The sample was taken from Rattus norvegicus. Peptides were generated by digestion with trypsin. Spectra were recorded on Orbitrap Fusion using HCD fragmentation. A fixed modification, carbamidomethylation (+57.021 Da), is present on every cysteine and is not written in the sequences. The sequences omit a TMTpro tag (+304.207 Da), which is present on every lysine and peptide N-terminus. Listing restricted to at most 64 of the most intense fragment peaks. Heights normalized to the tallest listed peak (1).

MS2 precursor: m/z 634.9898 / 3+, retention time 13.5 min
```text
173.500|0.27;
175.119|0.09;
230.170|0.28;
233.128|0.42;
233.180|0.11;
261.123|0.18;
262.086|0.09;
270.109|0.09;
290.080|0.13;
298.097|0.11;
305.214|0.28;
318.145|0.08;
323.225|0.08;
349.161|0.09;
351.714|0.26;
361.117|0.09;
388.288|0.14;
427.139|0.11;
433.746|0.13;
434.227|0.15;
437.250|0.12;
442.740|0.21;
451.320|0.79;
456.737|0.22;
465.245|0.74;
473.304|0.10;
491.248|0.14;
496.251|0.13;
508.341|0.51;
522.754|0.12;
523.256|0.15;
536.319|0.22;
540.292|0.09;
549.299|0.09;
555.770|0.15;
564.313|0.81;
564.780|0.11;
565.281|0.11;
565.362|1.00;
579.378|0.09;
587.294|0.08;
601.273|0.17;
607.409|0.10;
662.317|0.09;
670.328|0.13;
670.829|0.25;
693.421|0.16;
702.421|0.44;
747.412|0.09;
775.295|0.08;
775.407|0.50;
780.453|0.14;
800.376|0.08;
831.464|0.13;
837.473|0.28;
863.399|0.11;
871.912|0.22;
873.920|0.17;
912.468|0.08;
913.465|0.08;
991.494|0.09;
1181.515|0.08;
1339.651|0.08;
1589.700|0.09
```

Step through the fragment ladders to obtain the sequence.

The neutral mass of the precursor (m/z 634.9898, 3+) is 1901.948 Da.

Start at 19.018 (water plus a proton) and follow the y series from the C-terminus:
y1 451.320: +432.302 = K(+304.21)
y2 508.341: +57.021 = G
y3 565.362: +57.021 = G
y4 702.421: +137.059 = H
y5 831.464: +129.043 = E
y6 991.494: +160.030 = C(+57.02)
y? 1339.651: +348.157 = a gap of unknown composition
How far from the last y ion to MH+? 563.30 = tentatively C(+57.02) + V, or M + Q, after taking off the terminal +304.21, order unknown

Starting from a proton (1.007), the b series reads from the N-terminus:
b1 465.245: +464.238 = C(+57.02) with the terminal +304.21
b2 564.313: +99.068 = V
b4 775.407: +211.094 = tentatively N + P, order unknown
b5 912.468: +137.061 = H

The steps fix CV[gap 211.094]HCEHGGK, where a mass stands for residues that they leave open.

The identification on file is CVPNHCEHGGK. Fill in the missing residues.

- PN: calculated 211.096, observed 211.094
Calculated mass 1901.949 Da; observed 1901.948 Da.

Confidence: firm, 99%
Peak identities:
565.362  y3
564.313  b2
451.320  y1
465.245  b1
508.341  y2
775.407  b4
702.421  y4
305.214  cleaved tag
351.714  y4++
536.319  a2
456.737  b5++
601.273  b7++
555.770  y7-H2O++
290.080  internal CE
496.251  y6++
670.328  y9++
831.464  y5
437.250  a1
427.139  internal HCE
565.281  y7++ iso1
564.780  y7++
298.097  internal HC
747.412  a4
991.494  y6
349.161  internal PNH
262.086  internal CE-CO
913.465  b5 iso1
1339.651  y9
912.468  b5
775.295  internal PNHCEH